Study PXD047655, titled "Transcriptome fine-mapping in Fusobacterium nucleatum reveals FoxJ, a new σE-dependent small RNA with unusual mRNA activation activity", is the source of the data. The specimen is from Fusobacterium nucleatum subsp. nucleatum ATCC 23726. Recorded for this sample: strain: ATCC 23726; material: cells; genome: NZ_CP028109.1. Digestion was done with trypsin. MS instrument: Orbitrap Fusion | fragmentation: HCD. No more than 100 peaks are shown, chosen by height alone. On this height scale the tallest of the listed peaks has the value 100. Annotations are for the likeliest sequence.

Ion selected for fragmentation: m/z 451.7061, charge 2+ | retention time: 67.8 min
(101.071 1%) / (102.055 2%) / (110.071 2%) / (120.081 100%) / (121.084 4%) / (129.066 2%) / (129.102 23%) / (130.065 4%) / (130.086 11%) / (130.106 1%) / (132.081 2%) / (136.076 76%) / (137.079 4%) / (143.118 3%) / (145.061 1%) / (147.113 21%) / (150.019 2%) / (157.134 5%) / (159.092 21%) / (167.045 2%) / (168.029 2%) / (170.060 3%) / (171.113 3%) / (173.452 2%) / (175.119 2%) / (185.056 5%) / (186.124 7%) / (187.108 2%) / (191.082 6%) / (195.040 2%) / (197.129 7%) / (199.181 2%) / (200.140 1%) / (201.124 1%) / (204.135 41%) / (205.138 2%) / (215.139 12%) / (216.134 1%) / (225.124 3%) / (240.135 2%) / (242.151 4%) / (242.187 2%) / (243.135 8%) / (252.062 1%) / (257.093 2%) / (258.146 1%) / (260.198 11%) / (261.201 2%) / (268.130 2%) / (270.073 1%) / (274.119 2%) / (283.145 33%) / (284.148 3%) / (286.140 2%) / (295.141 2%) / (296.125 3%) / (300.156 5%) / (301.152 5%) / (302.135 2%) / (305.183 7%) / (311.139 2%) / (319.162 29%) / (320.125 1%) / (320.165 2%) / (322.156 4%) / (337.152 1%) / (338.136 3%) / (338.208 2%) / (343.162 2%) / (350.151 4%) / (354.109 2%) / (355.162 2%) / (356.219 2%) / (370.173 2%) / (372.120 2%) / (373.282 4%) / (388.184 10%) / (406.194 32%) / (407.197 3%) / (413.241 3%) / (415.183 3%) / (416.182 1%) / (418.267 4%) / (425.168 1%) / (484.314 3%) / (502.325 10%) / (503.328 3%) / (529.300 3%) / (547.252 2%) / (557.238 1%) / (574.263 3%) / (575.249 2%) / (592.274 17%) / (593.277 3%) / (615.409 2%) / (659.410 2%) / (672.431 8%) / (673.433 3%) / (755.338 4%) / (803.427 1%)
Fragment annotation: 147.113 [y(1) +K] | 204.135 [y(2) +G] | 319.162 [y(3) +N(+0.98)] | 406.194 [y(4) +S] | 592.274 [y(5) +W] | 755.338 [y(6) +Y] | 311.139 [b(2) +FY] | 129.102 [y(1)-H2O] | 130.086 [y(1)-NH3] | 186.124 [y(2)-H2O] | 187.108 [y(2)-NH3] | 301.152 [y(3)-H2O] | 302.135 [y(3)-NH3] | 388.184 [y(4)-H2O] | 574.263 [y(5)-H2O] | 575.249 [y(5)-NH3] | 283.145 [a(2)] | 274.119 [int. WS] | 322.156 [int. YW-CO] | 350.151 [int. YW] | 120.081 [imm. F] | 136.076 [imm. Y] | 159.092 [imm. W] | 121.084 [imm. F 13C] | 130.106 [y(1)-H2O 13C] | 137.079 [imm. Y 13C] | 205.138 [y(2) 13C] | 284.148 [a(2) 13C] | 320.165 [y(3) 13C] | 407.197 [y(4) 13C] | 593.277 [y(5) 13C]
First choice: FYWSN(+0.98)GK (99%)
Modifications: deamidation on N5 | Mass error: +0.7 ppm | Bond coverage: 6 of 6 | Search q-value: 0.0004 | Source protein: MORN repeat protein (HMPREF0397_0542, D5RBF7) | Residues: 199-205